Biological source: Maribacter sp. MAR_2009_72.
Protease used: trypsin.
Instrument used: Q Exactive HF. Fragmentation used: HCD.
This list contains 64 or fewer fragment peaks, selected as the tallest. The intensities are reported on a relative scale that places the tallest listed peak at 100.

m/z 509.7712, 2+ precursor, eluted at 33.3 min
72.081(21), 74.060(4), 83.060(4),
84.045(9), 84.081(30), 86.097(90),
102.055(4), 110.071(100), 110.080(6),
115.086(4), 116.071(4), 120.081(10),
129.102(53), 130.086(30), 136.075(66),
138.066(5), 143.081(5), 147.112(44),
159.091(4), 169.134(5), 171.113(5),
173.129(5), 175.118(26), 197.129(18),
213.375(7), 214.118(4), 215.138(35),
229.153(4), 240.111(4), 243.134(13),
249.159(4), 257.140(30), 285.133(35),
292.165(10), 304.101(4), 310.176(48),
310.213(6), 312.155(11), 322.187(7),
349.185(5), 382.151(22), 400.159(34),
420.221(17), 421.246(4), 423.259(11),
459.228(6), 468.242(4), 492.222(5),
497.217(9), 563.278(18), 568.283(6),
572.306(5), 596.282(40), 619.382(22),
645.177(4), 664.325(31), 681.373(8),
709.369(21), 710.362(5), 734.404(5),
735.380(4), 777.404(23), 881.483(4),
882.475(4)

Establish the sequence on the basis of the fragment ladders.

Converting the precursor at m/z 509.7712 (2+) to neutral mass gives 1017.528 Da.

Stepping through the y ions from the C-terminus, beginning from water plus a proton (19.018):
y1 147.112: +128.094 = K
y2 310.176: +163.064 = Y
y3 423.259: +113.083 = L/I
y5 619.382: +196.123 = a gap that fits P + V (order open)
y6 734.404: +115.022 = D
y7 881.483: +147.079 = F
From the last y ion to the whole peptide (MH+): 137.05 = H

b-ion series, N-terminus onward, starting at 1.007 (a proton):
b2 285.133: +284.126 = a gap that fits F + H (order open)
b3 400.159: +115.026 = D
b4 497.217: +97.058 = P
b5 596.282: +99.065 = V
b6 709.369: +113.087 = L/I
Remaining mass between the last b ion and MH+ - H2O: 291.16 = a gap that fits K + Y (order open)

Peptide: HFDPVIYK | calculated mass: 1017.528 Da. The steps do not tell L from I, so the letters chosen there are not shown by the ladders.

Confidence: very strong
Explained peaks:
m/z 147.112: y1+
m/z 310.176: y2+
m/z 423.259: y3+
m/z 619.382: y5+
m/z 734.404: y6+
m/z 881.483: y7+
m/z 285.133: b2+
m/z 400.159: b3+
m/z 497.217: b4+
m/z 596.282: b5+
m/z 709.369: b6+
m/z 129.102: y1-H2O+
m/z 130.086: y1-NH3+
m/z 292.165: y2-H2O+
m/z 382.151: b3-H2O+
m/z 257.140: a2+
m/z 681.373: a6+
m/z 169.134: int PV-CO
m/z 197.129: int PV
m/z 310.213: int PVI
m/z 312.155: int DPV
m/z 72.081: imm V
m/z 84.081: imm K-NH3
m/z 86.097: imm L/I
m/z 110.071: imm H
m/z 120.081: imm F
m/z 136.075: imm Y